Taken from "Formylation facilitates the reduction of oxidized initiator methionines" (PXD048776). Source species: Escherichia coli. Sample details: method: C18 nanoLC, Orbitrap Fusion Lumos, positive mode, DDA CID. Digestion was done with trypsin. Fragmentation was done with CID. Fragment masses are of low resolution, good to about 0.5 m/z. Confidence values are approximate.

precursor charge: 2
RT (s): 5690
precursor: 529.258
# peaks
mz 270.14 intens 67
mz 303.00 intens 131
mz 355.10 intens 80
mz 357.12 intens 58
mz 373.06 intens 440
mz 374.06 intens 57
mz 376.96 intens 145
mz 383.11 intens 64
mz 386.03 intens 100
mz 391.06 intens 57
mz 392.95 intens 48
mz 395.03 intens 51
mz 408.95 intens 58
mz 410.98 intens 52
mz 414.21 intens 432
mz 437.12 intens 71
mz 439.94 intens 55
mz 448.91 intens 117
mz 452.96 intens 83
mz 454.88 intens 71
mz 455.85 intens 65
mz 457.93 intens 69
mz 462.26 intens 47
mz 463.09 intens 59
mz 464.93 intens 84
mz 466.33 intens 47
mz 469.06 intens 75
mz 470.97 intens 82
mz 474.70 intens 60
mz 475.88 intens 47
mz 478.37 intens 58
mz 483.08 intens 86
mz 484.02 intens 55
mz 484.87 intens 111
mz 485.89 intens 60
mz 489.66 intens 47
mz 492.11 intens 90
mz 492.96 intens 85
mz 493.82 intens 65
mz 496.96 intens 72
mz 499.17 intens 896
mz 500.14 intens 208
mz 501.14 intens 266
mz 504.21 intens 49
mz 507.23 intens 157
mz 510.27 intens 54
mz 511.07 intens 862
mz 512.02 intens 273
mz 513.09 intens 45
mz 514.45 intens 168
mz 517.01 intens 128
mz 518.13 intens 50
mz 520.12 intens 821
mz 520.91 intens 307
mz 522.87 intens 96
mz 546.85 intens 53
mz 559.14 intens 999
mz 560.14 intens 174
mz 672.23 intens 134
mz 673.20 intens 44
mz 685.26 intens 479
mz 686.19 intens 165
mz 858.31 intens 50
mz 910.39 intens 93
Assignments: 373.06 = y3 | 559.14 = y4 | 672.23 = y5 | 858.31 = y6 | 386.03 = b4 | 499.17 = b5 | 685.26 = b6 | 910.39 = b8 | 355.10 = y3-H2O | 520.12 = precursor-H2O++ | 374.06 = y3 13C | 500.14 = b5 13C | 560.14 = y4 13C | 673.20 = y5 13C | 686.19 = b6 13C
Interpretation: GAAWLWPQE
Confidence: 98%
Other possibilities: none
Calculated mass: 1056.5029 Da; Share of listed intensity explained: 47%; Cleavages seen: 5 of 8; Protein match: Fructokinase (mak, P23917); Residues: 294-302; Organism: Escherichia coli; Observed mass: 1056.501 Da; Order not fixed by the main ion series: G1-A3, P7-Q8